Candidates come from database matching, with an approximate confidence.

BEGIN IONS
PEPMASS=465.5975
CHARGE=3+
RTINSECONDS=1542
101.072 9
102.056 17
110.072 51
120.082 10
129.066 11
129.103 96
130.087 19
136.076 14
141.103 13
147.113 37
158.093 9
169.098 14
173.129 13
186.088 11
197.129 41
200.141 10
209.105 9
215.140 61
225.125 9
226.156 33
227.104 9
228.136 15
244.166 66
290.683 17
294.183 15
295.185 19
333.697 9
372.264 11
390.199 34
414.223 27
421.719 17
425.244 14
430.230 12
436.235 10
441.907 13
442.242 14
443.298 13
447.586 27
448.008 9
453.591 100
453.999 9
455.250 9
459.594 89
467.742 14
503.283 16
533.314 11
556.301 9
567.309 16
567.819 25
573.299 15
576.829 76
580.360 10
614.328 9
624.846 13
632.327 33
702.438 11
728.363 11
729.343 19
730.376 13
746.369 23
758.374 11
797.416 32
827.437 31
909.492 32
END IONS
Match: ELSTRIDHAKPK, confident, 99%
PTMs: none; Chemical formula: C60H103N19O19; Calculated mass: 1393.7678 Da; Precursor error: +2.1 ppm; Matched intensity: 48%; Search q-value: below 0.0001; Order not shown by the fragments: E1-L2, T4-D7
Peak identities: 102.056: a1, 110.072: Imm-H, 129.103: y1-H2O, 130.087: y1-NH3, 147.113: y1, 215.140: a2, 225.125: b2-H2O, 226.156: y2-H2O, 244.166: y2, 290.683: y5++, 372.264: y3, 443.298: y4, 459.594: precursor-H2O+++, 467.742: b8-H2O++, 533.314: y9++, 567.309: b10-H2O++, 567.819: y10-H2O++, 576.829: y10++, 580.360: y5, 624.846: b11++, 797.416: b7-H2O

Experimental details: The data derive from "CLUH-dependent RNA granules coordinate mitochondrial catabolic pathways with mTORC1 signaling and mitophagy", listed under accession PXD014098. Origin (species): Mus musculus. Experimental condition: material: primary hepatocytes; genotype: liver-specific Cluh knockout. Protein digestion was performed with trypsin. Instrument: Q Exactive (fragmentation by HCD).